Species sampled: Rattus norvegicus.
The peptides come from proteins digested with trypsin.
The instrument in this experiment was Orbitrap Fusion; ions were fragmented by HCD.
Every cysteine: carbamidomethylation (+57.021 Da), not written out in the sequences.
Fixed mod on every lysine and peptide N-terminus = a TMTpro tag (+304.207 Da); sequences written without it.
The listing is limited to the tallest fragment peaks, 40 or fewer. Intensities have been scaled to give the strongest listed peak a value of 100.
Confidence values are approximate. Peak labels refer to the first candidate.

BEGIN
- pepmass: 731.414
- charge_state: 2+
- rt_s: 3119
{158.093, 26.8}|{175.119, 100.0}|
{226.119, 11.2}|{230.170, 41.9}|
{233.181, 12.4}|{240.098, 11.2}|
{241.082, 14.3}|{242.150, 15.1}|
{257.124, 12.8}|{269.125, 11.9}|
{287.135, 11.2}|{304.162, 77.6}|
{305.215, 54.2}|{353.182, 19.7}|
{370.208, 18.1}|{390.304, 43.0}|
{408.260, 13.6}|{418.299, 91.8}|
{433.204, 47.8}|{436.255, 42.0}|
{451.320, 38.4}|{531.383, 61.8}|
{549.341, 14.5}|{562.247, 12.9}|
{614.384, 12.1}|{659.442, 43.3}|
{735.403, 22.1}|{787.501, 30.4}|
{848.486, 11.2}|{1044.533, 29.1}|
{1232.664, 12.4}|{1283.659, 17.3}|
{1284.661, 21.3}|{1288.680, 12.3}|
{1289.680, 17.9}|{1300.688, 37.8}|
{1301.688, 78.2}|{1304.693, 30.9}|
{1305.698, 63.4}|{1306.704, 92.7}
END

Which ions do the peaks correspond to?
- y1-NH3+, 158.093
- y1+, 175.119
- int(IQ), 242.150
- int(QQ), 257.124
- y2-NH3+, 287.135
- y2+, 304.162
- intact tag, 305.215
- int(IQQ), 370.208
- a1+, 390.304
- b1+, 418.299
- y3+, 433.204
- b2+, 531.383
- y4+, 562.247
- b3+, 659.442
- b4+, 787.501
- y8+, 1044.533

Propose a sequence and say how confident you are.
LIQQLEEER [0.99]